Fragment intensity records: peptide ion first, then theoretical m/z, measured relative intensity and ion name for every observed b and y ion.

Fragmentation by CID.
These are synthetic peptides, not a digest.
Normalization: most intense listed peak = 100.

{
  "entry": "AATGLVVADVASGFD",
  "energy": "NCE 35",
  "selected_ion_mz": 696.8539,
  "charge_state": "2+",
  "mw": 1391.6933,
  "m_z": [244.129,281.113,301.151,338.135,414.235,425.167,496.204,513.303,595.272,612.372,683.409,710.299,781.336,798.436,880.405,897.504,968.541,979.473,1055.573,1092.557,1112.595,1149.579,1250.626,1259.663],
  "intensity": [5,11,2,8,14,44,38,57,39,98,39,20,100,18,81,30,49,27,22,2,32,8,1,7],
  "annotation": ["b3","y2","b4","y3","b5","y4","y5","b6","y6","b7","b8","y7","y8","b9","y9","b10","b11","y10","b12","y11","b13","y12","y13","b14"]
}

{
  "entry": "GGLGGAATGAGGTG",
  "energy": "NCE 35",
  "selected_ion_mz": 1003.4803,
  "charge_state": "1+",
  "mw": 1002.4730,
  "m_z": [285.156,342.177,362.167,413.214,419.188,484.251,520.236,585.299,591.273,642.321,662.310,713.358,719.332,770.379,776.353,827.401,889.437,928.448,946.459],
  "intensity": [1,2,1,3,7,11,60,28,50,16,8,59,13,28,38,38,27,100,3],
  "annotation": ["b4","b5","y5","b6","y6","b7","y7","b8","y8","b9","y9","b10","y10","b11","y11","b12","y12","b13","y13"]
}

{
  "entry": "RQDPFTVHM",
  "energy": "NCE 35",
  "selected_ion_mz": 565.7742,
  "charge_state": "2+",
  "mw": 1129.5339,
  "m_z": [244.120,249.127,285.167,287.117,366.181,373.185,386.186,400.194,422.719,487.233,491.249,497.247,634.302,644.315,731.354,745.363,844.431,846.381,974.440,981.490],
  "intensity": [1,1,2,39,1,2,6,94,1,4,97,1,1,6,62,11,100,2,1,2],
  "annotation": ["y4 2+","b4 2+","b2","y2","y6 2+","b6 2+","y3","b3","b7 2+","y4","b8 2+","b4","y5","b5","y6","b6","b7","y7","y8","b8"]
}

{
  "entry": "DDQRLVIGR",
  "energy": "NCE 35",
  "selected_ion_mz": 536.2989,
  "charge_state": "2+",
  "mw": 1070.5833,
  "m_z": [175.119,231.061,232.140,258.114,279.192,314.656,345.224,357.243,359.120,364.190,420.732,421.272,444.293,449.243,478.785,515.221,557.377,628.305,713.478,727.373,840.457,841.537,897.479],
  "intensity": [1,1,1,1,1,1,1,1,1,1,1,100,1,1,18,1,3,1,1,1,2,1,1],
  "annotation": ["y1","b2","y2","b4 2+","y5 2+","b5 2+","y3","y6 2+","b3","b6 2+","b7 2+","y7 2+","y4","b8 2+","y8 2+","b4","y5","b5","y6","b6","b7","y7","b8"]
}

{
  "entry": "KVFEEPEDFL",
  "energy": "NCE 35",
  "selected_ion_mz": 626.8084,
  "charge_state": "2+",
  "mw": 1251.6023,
  "m_z": [228.171,279.170,317.166,365.692,375.239,394.197,430.213,487.727,504.282,523.240,561.261,620.293,633.324,730.377,749.335,859.420,878.378,974.447,1025.446,1121.515,1124.515],
  "intensity": [2,15,1,1,8,4,1,16,27,2,100,42,35,4,17,16,9,64,5,44,2],
  "annotation": ["b2","y2","b5 2+","b6 2+","b3","y3","b7 2+","b8 2+","b4","y4","b9 2+","y5","b5","b6","y6","b7","y7","b8","y8","b9","y9"]
}

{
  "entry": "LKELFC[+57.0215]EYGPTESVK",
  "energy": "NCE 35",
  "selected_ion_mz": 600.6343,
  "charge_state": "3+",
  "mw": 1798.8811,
  "m_z": [186.118,242.186,246.181,282.155,316.194,330.682,333.213,359.193,371.229,396.210,440.724,460.731,462.256,484.313,505.245,542.263,563.304,570.773,585.261,619.300,631.381,658.795,660.356,669.824,715.337,717.378,734.345,777.861,779.858,791.412,827.395,843.906,880.441,920.455,1009.484,1083.518,1140.539,1169.514,1316.583],
  "intensity": [1,5,1,1,1,28,5,16,4,5,19,15,5,14,3,32,8,29,39,1,20,32,75,1,2,100,3,1,16,6,5,7,28,19,10,11,9,1,1],
  "annotation": ["b3 2+","b2","y2","y5 2+","b5 2+","y6 2+","y3","y7 2+","b3","b6 2+","y8 2+","b7 2+","y4","b4","y9 2+","b8 2+","y5","b9 2+","y10 2+","b10 2+","b5","y11 2+","y6","b11 2+","y12 2+","y7","b12 2+","b13 2+","y13 2+","b6","b14 2+","y14 2+","y8","b7","y9","b8","b9","y10","y11"]
}